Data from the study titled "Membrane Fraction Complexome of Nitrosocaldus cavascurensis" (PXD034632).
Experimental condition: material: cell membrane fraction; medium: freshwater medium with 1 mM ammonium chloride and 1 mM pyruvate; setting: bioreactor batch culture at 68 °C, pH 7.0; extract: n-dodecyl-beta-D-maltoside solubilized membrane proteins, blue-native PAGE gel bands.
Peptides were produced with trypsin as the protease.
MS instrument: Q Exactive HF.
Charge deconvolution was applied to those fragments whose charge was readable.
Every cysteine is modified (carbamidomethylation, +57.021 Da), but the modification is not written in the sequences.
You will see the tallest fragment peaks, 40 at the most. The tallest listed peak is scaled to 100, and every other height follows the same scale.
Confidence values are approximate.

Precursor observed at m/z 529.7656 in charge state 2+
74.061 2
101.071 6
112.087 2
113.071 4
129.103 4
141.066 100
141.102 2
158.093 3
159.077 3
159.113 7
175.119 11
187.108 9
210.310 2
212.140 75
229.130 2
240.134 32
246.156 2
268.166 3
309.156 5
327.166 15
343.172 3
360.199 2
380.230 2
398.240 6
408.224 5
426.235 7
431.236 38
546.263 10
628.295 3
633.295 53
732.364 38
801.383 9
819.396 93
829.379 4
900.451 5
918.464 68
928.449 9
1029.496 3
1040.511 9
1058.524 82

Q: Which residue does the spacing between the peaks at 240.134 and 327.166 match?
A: Observed 87.032, residue mass 87.032, matched to serine (S).

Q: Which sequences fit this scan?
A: [+26.0157]-NVSEEWLR
Posterior probability: 0.90

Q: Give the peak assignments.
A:
175.119  y1
732.364  y5
819.396  y6
918.464  y7
141.066  b1
240.134  b2
327.166  b3
158.093  y1-NH3
801.383  y6-H2O
900.451  y7-H2O
309.156  b3-H2O
113.071  a1
212.140  a2
1058.524  precursor
159.113  internal VS-CO
187.108  internal VS
112.087  imm R-NH3

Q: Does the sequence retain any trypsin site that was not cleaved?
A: None present.

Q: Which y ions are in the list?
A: y1, y5, y6 and y7.